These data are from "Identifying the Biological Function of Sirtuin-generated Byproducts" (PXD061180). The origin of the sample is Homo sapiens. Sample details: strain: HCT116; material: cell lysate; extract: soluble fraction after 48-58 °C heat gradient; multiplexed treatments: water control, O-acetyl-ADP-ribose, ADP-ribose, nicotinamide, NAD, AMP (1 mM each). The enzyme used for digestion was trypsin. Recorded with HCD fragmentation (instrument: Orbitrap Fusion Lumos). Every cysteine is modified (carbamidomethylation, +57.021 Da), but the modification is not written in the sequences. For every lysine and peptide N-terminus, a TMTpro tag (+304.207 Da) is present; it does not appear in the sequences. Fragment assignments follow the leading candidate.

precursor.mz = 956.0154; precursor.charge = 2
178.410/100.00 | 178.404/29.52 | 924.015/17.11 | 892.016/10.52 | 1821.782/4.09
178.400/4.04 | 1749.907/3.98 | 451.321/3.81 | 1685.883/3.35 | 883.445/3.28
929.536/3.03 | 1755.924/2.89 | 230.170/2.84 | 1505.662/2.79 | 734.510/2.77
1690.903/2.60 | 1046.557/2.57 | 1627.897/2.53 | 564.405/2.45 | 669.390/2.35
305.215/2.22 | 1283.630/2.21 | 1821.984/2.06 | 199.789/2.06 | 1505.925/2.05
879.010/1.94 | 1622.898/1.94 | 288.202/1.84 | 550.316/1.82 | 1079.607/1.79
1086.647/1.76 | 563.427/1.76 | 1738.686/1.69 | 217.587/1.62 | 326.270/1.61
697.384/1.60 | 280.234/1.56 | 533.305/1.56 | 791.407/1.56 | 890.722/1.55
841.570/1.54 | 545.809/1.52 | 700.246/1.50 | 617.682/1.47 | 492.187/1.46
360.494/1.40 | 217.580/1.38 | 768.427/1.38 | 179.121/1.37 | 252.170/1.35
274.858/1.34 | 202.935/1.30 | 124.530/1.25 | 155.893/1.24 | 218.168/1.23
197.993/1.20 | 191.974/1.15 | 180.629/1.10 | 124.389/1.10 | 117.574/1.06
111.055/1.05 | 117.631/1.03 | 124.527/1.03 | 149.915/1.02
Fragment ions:
451.32 y1
564.41 y2
734.51 y4
550.32 b3
697.38 b4
768.43 b5
883.45 b6
1079.61 y7-CH4SO
1283.63 b10-CH4SO
669.39 a4
924.02 prec-CH4SO^2+
305.22 cleaved tag
Proposed sequence: ASSFADM[Oxidation]M[Oxidation]GILK
Estimated confidence: good, 90%
Mass error: +1.3 ppm
Explained intensity: 16%
Bonds covered: 7 of 11
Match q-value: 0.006
Source protein: Mitochondrial fission regulator 1-like (MTFR1L, Q9H019)
Protein positions: 236-247
Organism: Homo sapiens
Observed mass: 1910.016 Da